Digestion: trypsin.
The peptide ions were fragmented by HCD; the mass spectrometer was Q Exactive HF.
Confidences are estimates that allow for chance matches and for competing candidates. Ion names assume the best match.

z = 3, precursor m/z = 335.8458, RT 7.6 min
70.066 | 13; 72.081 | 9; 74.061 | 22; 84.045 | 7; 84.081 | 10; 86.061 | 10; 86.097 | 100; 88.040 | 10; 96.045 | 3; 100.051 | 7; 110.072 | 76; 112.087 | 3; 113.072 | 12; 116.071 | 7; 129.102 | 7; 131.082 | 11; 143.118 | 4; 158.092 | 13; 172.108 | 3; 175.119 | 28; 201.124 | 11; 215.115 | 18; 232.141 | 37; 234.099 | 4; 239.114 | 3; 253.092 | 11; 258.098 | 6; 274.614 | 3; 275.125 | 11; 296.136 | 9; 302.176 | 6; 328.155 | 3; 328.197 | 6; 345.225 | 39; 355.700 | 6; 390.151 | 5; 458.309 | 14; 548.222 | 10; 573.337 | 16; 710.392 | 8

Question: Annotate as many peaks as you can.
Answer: 175.12 -> y_1 | 232.14 -> y_2 | 345.23 -> y_3 | 458.31 -> y_4 | 573.34 -> y_5 | 710.39 -> y_6 | 355.70 -> y_6++ | 296.14 -> b_3 | 548.22 -> b_5 | 274.61 -> b_5++ | 158.09 -> y_1-NH3 | 215.12 -> y_2-NH3 | 328.20 -> y_3-NH3 | 131.08 -> a_2 | 239.11 -> int(TH) | 253.09 -> int(HD) | 275.13 -> int(HH) | 390.15 -> int(HHD) | 74.06 -> imm(T) | 86.10 -> imm(L/I) | 88.04 -> imm(D) | 110.07 -> imm(H) | 112.09 -> imm(R-NH3)

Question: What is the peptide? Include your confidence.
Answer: GTHHDIIGR [0.99]

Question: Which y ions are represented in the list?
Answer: y1, y2, y3, y4, y5 and y6.

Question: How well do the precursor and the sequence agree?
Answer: The calculated m/z equals 335.8457; accordingly, the error equals +0.4 ppm.

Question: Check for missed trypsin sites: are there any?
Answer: None were missed.

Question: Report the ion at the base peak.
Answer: That's imm(L/I) at m/z 86.097, in other words the immonium ion of leucine or isoleucine.